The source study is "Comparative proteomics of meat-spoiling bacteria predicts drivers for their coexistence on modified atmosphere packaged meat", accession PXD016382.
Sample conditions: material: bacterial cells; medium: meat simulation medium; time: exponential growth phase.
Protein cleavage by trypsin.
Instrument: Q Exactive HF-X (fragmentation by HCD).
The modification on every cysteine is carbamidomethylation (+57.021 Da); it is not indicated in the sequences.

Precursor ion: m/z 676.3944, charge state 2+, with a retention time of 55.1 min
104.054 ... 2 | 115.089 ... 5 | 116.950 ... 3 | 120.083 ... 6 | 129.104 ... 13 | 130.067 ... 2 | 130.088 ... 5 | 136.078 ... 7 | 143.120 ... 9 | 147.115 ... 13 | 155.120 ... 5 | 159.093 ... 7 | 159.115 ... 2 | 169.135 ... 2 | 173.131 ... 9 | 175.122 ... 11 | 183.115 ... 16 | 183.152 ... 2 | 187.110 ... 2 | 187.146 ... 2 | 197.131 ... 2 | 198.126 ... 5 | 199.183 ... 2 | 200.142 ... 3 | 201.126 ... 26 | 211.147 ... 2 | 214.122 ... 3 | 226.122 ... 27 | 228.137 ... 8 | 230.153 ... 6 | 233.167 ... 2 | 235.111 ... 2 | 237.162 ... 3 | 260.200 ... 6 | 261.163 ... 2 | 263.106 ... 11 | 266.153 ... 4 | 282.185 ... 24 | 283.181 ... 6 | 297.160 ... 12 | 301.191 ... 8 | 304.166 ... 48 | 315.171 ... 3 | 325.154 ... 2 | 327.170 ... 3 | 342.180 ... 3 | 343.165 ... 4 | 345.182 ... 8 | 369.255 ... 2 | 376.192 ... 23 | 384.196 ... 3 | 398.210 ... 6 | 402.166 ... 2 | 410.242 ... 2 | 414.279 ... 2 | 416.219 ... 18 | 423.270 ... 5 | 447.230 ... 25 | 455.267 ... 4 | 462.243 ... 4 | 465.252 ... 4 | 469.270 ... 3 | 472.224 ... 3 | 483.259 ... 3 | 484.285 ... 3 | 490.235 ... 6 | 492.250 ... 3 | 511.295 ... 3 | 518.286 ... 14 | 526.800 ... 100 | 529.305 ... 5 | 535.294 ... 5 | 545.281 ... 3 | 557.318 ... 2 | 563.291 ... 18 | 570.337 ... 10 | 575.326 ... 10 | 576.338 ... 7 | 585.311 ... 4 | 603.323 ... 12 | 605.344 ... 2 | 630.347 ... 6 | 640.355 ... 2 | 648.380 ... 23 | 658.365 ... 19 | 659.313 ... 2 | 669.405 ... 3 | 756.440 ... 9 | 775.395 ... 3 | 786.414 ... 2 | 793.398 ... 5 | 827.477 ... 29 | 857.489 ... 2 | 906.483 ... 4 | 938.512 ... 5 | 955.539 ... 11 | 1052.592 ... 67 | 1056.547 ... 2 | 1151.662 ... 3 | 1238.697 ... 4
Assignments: y1 +K 147.115; y2 +L 260.200; y3 +Y 423.270; y4 +F 570.337; y5 +V 669.405; y6 +S 756.440; y7 +A 827.477; y8 +Q 955.539; y9 +P 1052.592; y9^2 526.800; y10 +V 1151.662; y10^2 576.338; y11 +S 1238.697; b2 +IS 201.126; y1-H2O 129.104; y1-NH3 130.088; y8-NH3 938.512; y8-H2O^2 469.270; y9-NH3^2 518.286; b2-H2O 183.115; b3-H2O 282.185; a2 173.131; internal-SV-CO 159.115; internal-VP-CO 169.135; internal-SV 187.110; internal-VP 197.131; internal-PQ-CO 198.126; internal-PQ 226.122; internal-PQA 297.160; internal-PQAS 384.196; imm F 120.083; imm Y 136.078
Candidates, best first:
1. ISVPQASVFYLK, probability 0.99
PTMs: none
Formula: C65H102N14O17
Mass error: +14.4 ppm
Explained intensity: 51%
Bond coverage: 11 of 11
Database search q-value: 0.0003
Precursor neutral mass: 1350.774 Da
Residues the ladder does not order: none